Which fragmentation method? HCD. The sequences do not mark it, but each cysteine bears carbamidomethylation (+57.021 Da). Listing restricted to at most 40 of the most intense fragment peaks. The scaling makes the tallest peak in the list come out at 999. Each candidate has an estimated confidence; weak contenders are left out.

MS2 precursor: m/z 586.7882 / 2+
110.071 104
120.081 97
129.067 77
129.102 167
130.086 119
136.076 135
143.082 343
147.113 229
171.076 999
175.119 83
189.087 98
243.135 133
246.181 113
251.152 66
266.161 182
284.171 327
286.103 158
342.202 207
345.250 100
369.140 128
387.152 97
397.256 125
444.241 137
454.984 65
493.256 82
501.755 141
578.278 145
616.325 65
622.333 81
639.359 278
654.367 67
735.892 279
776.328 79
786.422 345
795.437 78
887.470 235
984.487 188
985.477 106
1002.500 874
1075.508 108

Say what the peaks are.
y1 +K 147.113, y2 +H 284.171, y3 +L 397.256, y5 +NQ 639.359, y6 +F 786.422, y7 +T 887.470, y7 2+ 444.241, y8 +D 1002.500, y8 2+ 501.755, b1 +[+42.0106]-Q 171.076, b2 +D 286.103, b3 +T 387.152, b6 +FNQ 776.328, y1-H2O 129.102, y1-NH3 130.086, y2-H2O 266.161, y5-NH3 622.333, y8-H2O 984.487, y8-NH3 985.477, b3-H2O 369.140, a1 143.082, p-NH3 2+ 578.278, internal LH 251.152, internal NQLH 493.256, H immonium 110.071, F immonium 120.081

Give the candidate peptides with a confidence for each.
1. [+42.0106]-QDTFNQLHK (very high, 99%)